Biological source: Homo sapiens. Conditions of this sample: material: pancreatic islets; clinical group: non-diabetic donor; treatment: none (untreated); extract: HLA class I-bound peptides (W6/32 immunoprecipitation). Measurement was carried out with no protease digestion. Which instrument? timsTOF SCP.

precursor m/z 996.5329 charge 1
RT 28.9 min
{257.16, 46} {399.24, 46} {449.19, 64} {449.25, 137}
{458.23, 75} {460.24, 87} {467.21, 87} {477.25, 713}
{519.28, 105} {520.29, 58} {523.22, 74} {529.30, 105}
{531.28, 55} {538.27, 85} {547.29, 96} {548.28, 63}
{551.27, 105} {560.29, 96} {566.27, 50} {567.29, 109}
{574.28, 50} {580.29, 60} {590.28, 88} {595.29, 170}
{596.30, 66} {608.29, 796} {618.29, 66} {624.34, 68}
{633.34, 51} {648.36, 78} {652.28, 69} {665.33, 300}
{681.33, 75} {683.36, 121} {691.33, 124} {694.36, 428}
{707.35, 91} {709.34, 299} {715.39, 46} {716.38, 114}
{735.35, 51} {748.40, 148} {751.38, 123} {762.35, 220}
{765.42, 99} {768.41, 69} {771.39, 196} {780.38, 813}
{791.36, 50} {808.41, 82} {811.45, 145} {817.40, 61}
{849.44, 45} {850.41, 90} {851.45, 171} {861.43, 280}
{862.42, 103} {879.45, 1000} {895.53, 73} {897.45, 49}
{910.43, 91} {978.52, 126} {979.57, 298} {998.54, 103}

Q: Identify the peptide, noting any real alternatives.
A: GQKYMTAVV
Estimated confidence: confident
Competing matches: n/a

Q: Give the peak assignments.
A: y5 = 520.29; y6 = 683.36; y7 = 811.45; b4 = 477.25; b5 = 608.29; b6 = 709.34; b7 = 780.38; b8 = 879.45; y6-18 = 665.33; b4-17 = 460.24; b5-18 = 590.28; b6-18 = 691.33; b7-18 = 762.35; b8-18 = 861.43; b8-17 = 862.42; a4 = 449.25; a5 = 580.29; a6 = 681.33; a8 = 851.45; p-18 = 978.52; int QK = 257.16; int QKYM = 551.27

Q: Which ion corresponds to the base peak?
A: The signal at m/z 879.45 corresponds to b8, namely the first 8 residues (GQKYMTAV), charge 1+.

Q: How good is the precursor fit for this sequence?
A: The m/z should be 996.5183 in theory, so the error is +14.7 ppm.